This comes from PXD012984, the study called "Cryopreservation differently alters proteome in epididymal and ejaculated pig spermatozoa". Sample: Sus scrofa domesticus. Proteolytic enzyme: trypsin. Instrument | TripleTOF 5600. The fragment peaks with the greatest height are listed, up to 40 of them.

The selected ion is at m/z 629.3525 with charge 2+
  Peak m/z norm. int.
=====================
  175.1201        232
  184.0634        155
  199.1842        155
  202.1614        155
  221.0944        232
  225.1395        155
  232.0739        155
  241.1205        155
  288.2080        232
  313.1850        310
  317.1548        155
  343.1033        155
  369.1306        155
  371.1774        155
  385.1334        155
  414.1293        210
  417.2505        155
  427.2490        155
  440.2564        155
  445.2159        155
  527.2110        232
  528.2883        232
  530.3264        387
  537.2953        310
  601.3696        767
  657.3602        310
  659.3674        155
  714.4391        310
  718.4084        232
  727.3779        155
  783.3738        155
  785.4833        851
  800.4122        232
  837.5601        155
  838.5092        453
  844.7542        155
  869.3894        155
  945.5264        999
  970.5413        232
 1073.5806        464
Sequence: ALQC[Carbamidomethyl]ALALEIR, probability 0.99
Mods: carbamidomethylation on C4; Calculated mass: 1256.6911 Da; Matched intensity: 52%; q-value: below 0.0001; Order taken from the database: A1-L2
Annotated peaks:
945.53  y(8)
785.48  y(7)
601.37  y(5)
1073.58  y(9)
530.33  y(4)
313.19  b(3)
537.30  y(9)^2+
714.44  y(6)
175.12  y(1)
288.21  y(2)
528.29  y(9)-H2O^2+
232.07  internal C[Carbamidomethyl]A
417.25  y(3)